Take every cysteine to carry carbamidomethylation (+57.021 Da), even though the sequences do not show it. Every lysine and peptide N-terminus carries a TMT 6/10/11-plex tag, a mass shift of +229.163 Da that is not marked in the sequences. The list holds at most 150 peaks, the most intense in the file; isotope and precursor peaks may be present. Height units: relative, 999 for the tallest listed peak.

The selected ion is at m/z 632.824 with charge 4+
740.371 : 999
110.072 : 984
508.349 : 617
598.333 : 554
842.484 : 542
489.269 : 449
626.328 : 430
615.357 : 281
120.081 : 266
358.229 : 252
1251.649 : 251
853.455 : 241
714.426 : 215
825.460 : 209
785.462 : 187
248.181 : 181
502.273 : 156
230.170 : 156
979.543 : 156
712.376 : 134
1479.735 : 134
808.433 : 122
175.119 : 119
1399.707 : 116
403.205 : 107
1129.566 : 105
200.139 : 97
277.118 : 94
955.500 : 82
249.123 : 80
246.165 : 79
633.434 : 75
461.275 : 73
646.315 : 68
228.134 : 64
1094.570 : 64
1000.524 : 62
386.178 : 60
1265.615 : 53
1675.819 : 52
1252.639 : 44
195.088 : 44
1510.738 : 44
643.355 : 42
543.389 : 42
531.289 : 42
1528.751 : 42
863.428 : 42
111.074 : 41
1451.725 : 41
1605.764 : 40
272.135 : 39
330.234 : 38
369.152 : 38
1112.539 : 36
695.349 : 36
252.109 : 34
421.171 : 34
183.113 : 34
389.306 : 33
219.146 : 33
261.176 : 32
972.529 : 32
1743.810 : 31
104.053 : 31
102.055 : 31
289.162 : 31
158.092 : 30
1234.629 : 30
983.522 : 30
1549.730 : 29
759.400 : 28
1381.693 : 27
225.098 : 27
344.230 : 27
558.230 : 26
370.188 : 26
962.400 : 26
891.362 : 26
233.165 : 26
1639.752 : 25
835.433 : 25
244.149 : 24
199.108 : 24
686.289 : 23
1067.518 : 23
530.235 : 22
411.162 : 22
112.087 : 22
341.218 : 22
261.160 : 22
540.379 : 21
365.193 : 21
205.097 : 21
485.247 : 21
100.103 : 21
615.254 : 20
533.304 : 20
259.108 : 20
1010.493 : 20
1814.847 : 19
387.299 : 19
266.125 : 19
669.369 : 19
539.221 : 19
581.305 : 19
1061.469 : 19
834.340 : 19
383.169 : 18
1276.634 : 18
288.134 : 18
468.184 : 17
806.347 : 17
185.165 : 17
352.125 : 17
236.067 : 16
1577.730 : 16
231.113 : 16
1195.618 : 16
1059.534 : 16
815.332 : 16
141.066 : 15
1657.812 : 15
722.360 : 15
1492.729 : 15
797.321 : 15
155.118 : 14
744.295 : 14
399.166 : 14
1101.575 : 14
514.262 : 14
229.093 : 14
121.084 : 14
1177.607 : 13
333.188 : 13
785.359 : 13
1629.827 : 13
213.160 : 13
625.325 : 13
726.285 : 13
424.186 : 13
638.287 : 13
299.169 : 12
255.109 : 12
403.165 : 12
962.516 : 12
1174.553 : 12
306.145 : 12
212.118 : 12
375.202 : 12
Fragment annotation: 175.12: y1; 289.16: y2; 403.21: y3; 502.27: y4; 615.36: y5; 714.43: y6; 785.46: y7; 842.48: y8; 979.54: y9; 1094.57: y10; 1195.62: y11; 1399.71: y13; 1528.75: y14; 1675.82: y15; 358.23: b1; 489.27: b2; 626.33: b3; 740.37: b4; 853.46: b5; 1000.52: b6; 1129.57: b7; 1276.63: b8; 1549.73: b11; 1743.81: b13; 1814.85: b14; 158.09: y1-NH3; 272.14: y2-NH3; 386.18: y3-NH3; 485.25: y4-NH3; 825.46: y8-NH3; 962.52: y9-NH3; 1177.61: y11-H2O; 1234.63: y12-H2O; 1381.69: y13-H2O; 1510.74: y14-H2O; 1657.81: y15-H2O; 722.36: b4-H2O; 1112.54: b7-NH3; 330.23: a1; 461.28: a2; 598.33: a3; 712.38: a4; 972.53: a6; 1101.58: a7; 185.17: internal-VL-CO; 195.09: internal-HG; 200.14: internal-NI-CO; 205.10: internal-FG; 213.16: internal-VL; 228.13: internal-NI; 229.09: internal-NN; 233.17: internal-IF-CO; 249.12: internal-FE-CO; 252.11: internal-HN; 259.11: internal-FE-H2O; 261.16: internal-IF; 266.13: internal-HGA; 277.12: internal-FE; 288.13: internal-FGT-H2O; 306.15: internal-FGT; 341.22: internal-GAVL; 365.19: internal-HNI; 375.20: internal-NIF; 411.16: internal-GTDH; 421.17: internal-FGTD; 424.19: internal-FEF; 102.06: imm E; 104.05: imm M; 110.07: imm H; 112.09: imm R-NH3; 120.08: imm F; 230.17: intact tag; 111.07: imm H+i; 121.08: imm F+i
Candidate: QMHNIFEFGTDHGAVLVNNR
Confidence: 99%
PTMs: only the fixed ones; Molecular formula: C108[13C]4H171N32[15N]O32S; Calculated monoisotopic mass: 2527.2593 Da; Matched intensity: 73%; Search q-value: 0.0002; Source protein: Tyrosine--tRNA ligase (tyrS, Q99TD5); Position in protein: 106-125; Organism: Staphylococcus aureus; Residues whose order the peaks leave open: none

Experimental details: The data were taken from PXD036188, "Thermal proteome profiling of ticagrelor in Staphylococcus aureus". Organism(s): Staphylococcus aureus. Conditions of this sample: tmt mix: ticagrelor doses and temperatures (2D thermal proteome profiling). The enzyme used for digestion was trypsin. Instrument | Q Exactive.